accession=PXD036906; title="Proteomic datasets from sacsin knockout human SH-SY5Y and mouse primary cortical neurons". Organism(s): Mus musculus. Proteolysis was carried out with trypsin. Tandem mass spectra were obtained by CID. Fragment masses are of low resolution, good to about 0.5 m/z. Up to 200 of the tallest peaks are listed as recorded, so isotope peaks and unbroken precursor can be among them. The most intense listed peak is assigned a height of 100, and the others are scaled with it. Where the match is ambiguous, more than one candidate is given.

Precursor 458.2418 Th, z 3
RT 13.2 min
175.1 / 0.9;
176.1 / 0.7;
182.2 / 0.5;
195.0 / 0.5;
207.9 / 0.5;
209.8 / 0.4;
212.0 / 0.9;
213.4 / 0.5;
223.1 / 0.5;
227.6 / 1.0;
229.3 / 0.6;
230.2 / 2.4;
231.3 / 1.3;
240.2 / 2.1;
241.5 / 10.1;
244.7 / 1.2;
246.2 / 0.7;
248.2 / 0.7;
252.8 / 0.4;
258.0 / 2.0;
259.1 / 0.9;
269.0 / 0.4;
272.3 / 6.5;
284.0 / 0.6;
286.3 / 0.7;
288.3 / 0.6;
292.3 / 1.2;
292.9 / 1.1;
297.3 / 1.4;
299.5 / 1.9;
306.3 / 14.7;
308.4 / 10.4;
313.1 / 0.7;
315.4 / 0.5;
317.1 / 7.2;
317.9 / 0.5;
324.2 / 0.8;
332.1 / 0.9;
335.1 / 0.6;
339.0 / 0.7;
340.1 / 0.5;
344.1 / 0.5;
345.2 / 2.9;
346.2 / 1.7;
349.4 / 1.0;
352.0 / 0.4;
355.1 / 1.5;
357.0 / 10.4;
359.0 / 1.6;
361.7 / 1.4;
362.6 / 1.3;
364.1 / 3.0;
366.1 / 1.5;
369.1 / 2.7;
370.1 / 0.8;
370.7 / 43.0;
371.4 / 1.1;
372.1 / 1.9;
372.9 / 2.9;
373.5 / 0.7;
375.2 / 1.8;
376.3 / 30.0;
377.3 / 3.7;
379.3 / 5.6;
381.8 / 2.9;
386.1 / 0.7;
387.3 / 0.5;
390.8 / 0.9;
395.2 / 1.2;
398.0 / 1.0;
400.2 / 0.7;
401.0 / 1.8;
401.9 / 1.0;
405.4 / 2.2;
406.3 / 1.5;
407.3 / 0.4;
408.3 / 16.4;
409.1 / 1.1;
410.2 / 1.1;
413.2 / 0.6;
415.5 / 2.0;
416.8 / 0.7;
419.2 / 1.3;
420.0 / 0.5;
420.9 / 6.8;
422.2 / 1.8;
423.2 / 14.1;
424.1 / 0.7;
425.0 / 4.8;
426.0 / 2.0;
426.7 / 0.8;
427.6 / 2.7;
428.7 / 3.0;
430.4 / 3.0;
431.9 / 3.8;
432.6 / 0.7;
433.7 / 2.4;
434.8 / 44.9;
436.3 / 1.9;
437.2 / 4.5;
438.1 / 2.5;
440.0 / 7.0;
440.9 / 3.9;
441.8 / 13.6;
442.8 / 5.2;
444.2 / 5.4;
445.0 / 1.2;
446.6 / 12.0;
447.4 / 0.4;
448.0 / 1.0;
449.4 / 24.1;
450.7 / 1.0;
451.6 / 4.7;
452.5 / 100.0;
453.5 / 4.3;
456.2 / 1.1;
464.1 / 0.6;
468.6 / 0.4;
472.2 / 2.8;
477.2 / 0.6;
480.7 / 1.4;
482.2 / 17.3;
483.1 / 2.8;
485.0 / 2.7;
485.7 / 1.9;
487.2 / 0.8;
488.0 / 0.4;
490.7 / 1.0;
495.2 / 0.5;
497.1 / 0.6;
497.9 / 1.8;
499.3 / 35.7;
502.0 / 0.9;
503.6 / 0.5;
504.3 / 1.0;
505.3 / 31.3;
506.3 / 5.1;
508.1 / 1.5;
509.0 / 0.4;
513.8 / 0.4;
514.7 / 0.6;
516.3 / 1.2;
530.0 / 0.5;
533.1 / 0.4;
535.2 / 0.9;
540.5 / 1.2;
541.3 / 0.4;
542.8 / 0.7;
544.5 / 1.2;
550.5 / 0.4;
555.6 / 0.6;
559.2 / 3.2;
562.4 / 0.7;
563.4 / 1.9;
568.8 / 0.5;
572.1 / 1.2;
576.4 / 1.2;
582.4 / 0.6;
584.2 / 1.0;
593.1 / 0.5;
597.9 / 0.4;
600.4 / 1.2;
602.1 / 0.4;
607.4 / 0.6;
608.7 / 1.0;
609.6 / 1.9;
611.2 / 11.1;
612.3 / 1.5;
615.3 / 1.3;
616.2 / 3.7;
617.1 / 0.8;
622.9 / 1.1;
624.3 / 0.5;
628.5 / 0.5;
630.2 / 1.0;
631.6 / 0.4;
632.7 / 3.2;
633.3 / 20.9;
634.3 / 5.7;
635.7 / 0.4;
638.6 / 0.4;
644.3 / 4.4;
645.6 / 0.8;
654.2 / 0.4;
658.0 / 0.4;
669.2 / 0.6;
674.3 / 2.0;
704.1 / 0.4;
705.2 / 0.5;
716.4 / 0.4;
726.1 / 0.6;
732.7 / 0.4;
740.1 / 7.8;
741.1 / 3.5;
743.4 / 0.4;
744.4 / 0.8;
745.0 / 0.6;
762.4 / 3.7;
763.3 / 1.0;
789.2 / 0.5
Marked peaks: y1 376.3 | y2 505.3 | y3 633.3 | y4 762.4 | y4^2 381.8 | y5^2 446.6 | b1 345.2 | b2 482.2 | b2^2 241.5 | b3 611.2 | b3^2 306.3 | b4^2 370.7 | b5^2 434.8 | b6^2 499.3 | precursor-18^3 452.5 | y1 M+1 377.3 | b2 M+1 483.1 | y2 M+1 506.3 | b3 M+1 612.3 | y3 M+1 634.3 | y4 M+1 763.3
Possible identities:
#1 [TMT6plex]-DHEEQEK[TMT6plex] (secure, 99%)
Modifications: a TMT 6/10/11-plex tag on the N-terminus and a TMT 6/10/11-plex tag on K7 | Molecular formula: C52[13C]8H95N13[15N]2O21 | Bonds covered: 6 of 6 | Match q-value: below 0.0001 | From protein: Mediator of RNA polymerase II transcription subunit 6 (Med6, Q921D4) | Precursor neutral mass: 1371.704 Da | Order not shown by the fragments: none